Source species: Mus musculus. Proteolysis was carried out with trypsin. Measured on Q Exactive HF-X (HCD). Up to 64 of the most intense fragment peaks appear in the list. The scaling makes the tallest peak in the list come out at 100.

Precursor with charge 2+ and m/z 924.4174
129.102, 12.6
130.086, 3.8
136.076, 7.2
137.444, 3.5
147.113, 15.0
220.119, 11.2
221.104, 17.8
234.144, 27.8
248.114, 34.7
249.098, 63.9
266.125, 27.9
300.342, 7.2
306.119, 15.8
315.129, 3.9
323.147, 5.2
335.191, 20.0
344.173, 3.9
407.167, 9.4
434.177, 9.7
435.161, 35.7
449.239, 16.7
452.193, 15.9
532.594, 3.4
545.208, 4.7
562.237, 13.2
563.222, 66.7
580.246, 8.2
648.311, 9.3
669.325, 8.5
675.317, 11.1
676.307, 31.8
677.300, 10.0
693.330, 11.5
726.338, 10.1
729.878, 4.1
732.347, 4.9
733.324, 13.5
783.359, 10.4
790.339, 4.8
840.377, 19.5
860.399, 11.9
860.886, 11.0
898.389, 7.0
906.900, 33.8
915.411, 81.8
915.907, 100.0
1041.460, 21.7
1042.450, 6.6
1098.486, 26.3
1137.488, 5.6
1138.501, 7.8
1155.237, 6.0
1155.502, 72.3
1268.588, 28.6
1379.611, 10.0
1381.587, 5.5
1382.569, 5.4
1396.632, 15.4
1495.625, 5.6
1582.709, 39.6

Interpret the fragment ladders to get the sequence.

Precursor (2+) at m/z 924.4174: neutral mass 1846.820 Da.

y ions read from the C-terminal end; the starting point is water plus a proton (19.018):
y1 147.113: +128.095 = K
y2 234.144: +87.031 = S
y3 335.191: +101.047 = T
y4 449.239: +114.048 = N
y6 669.325: +220.086 = a gap consistent with G + Y
y7 726.338: +57.013 = G
y8 783.359: +57.021 = G
y9 840.377: +57.018 = G
y? 1041.460: +201.083 = a gap consistent with N + S
y? 1098.486: +57.026 = G
y? 1155.502: +57.016 = G
y? 1268.588: +113.086 = L/I
y? 1396.632: +128.044 = Q
y? 1582.709: +186.077 = a gap consistent with W, or A + D, or E + G
Interval from the last y ion to the full peptide (MH+): 265.12 = a gap consistent with H + Q

b series, read from the N-terminus, starting from a proton (1.007):
b2 266.125: +265.118 = a gap consistent with H + Q
b3 323.147: +57.022 = G
b4 452.193: +129.046 = E
b5 580.246: +128.053 = Q
b6 693.330: +113.084 = L/I

Partial sequence: (265.118 Da)GEQLGG(201.083 Da)GGG(220.086 Da)NTSK. L is written for L/I.

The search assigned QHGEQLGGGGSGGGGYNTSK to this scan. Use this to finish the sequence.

QH weighs 265.117, for the gap of 265.118.
GGS weighs 201.075, for the gap of 201.083.
GY weighs 220.085, for the gap of 220.086.
Its calculated mass is 1846.819 Da, and the precursor gives 1846.820.

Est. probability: 99%
Explained peaks: {"915.907": "precursor-NH3++", "915.411": "precursor-H2O++", "1155.502": "y14", "563.222": "b5-NH3", "249.098": "b2-NH3", "1582.709": "y18", "435.161": "b4-NH3", "248.114": "b2-H2O", "676.307": "b6-NH3", "1268.588": "y15", "266.125": "b2", "234.144": "y2", "1098.486": "y13", "1041.460": "y12", "335.191": "y3", "840.377": "y9", "449.239": "y4", "452.193": "b4", "306.119": "b3-NH3", "1396.632": "y16", "147.113": "y1", "733.324": "b7-NH3", "562.237": "b5-H2O", "129.102": "y1-H2O", "860.399": "y19++", "693.330": "b6", "675.317": "b6-H2O", "783.359": "y8", "726.338": "y7", "1379.611": "y16-NH3", "434.177": "b4-H2O", "669.325": "y6", "580.246": "b5", "1138.501": "y14-H2O iso1", "136.076": "imm Y", "1495.625": "b17-H2O", "1137.488": "y14-H2O", "1381.587": "b16-H2O", "1382.569": "b16-NH3", "323.147": "b3", "732.347": "b7-H2O", "790.339": "b8-NH3", "315.129": "internal GEQ", "130.086": "y1-NH3"}